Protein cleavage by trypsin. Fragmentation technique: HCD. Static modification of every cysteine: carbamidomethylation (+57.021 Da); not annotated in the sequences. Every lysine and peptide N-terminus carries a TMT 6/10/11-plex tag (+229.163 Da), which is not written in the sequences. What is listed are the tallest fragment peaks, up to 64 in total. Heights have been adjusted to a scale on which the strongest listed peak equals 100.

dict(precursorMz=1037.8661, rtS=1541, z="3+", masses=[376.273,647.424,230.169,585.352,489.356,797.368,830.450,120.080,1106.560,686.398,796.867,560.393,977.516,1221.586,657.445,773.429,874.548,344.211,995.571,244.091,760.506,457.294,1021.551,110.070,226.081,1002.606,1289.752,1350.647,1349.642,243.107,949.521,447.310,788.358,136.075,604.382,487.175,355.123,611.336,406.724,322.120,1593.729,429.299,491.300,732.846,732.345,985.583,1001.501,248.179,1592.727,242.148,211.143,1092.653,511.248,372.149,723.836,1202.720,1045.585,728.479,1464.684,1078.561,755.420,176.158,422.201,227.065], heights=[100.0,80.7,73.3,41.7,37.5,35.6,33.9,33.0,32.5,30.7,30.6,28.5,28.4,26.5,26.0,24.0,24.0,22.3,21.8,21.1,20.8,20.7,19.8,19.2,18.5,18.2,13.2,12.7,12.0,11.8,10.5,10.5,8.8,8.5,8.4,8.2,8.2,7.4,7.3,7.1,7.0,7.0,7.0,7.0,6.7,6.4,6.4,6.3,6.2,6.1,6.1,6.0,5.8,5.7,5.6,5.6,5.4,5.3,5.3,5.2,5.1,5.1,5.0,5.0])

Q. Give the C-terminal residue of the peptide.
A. Lysine (K).

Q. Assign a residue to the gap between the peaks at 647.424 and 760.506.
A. Delta = 113.082; match: leucine or isoleucine (L/I) (residue mass 113.084).

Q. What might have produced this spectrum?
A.
* NIQTSGFEDQNEMVSSLQNISALK: 0.99

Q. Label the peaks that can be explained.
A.
ion	m/z
imm. F	120.08
intact tag	230.17
internal-IQ	242.15
internal-QN	243.11
internal-DQ	244.09
b1	344.21
internal-QNE	372.15
y1	376.27
a2	429.30
b2	457.29
internal-EDQN	487.18
y2	489.36
y3	560.39
b3	585.35
y4	647.42
b4	686.40
b5-H2O	755.42
y5	760.51
b5	773.43
b6	830.45
y6	874.55
a7	949.52
b7	977.52
y7-NH3	985.58
y7	1002.61
a8	1078.56
b8	1106.56
y9	1202.72
b9	1221.59
y10	1289.75
b10	1349.64
b10 M+1	1350.65
b12	1592.73
b12 M+1	1593.73

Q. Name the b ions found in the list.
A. b1, b2, b3, b4, b5, b6, b7, b8, b9, b10 and b12.

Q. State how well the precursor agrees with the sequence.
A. We calculate m/z 1037.8726, so the error is -6.3 ppm.